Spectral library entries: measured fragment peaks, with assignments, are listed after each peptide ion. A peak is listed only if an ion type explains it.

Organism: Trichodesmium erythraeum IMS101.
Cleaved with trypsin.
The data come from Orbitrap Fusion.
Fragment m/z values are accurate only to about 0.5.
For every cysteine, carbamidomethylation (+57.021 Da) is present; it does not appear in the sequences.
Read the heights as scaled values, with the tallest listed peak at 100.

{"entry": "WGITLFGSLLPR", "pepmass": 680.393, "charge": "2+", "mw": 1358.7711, "ions": [[175.1,5.3,"y1"],[227.0,13.6,"b2-NH3"],[244.1,36.6,"b2"],[254.1,4.1,"y2-H2O"],[255.2,14.6,"y2-NH3"],[272.1,22.5,"y2"],[329.2,2.5,"a3"],[357.1,6.8,"b3"],[367.2,2.3,"y3-H2O"],[368.2,2.5,"y3-NH3"],[385.2,5.9,"y3"],[440.2,10.6,"b4-H2O"],[458.2,7.1,"b4"],[498.3,5.5,"y4"],[543.2,4.0,"a5"],[553.4,2.8,"b5-H2O"],[571.2,4.5,"b5"],[585.3,9.5,"y5"],[586.3,2.8,"y5+i"],[642.3,57.0,"y6"],[643.4,10.8,"y6+i"],[789.4,100.0,"y7"],[844.4,2.2,"b8-H2O"],[902.5,33.0,"y8"],[985.5,4.7,"y9-H2O"],[1003.5,77.4,"y9"],[1116.6,4.8,"y10"],[1173.6,24.8,"y11"],[1174.6,15.1,"y11+i"]]}
Confidence: very high